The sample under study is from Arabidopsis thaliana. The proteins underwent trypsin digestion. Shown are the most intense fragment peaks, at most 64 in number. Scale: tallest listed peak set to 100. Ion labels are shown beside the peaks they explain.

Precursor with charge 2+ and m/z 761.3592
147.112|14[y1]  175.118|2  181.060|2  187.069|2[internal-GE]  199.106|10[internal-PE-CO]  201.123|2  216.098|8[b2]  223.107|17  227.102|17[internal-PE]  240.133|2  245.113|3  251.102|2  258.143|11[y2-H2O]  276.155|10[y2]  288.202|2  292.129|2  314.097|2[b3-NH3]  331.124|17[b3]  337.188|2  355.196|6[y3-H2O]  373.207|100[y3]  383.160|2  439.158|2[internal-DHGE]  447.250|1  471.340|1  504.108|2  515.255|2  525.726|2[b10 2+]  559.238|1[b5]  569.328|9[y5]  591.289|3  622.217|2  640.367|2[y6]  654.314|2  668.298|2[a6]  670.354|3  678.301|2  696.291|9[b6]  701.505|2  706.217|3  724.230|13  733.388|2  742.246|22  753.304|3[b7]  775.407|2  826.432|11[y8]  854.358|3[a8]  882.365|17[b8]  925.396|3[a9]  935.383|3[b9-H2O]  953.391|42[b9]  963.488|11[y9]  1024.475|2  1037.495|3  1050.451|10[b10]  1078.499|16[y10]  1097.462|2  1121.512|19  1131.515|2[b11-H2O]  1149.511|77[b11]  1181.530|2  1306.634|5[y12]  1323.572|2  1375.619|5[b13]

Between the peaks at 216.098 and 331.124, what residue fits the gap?
The gap comes to 115.026. The residue that fits is aspartate (D), residue mass 115.027.

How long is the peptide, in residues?
Peptide length = 14 residues.

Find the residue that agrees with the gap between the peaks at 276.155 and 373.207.
The separation is 97.052, consistent with proline (P) at residue mass 97.053.

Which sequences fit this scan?
SQDIDHGEAPVPEK (0.99)

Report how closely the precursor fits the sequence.
The m/z calculates to 761.3626, so the error is -4.5 ppm.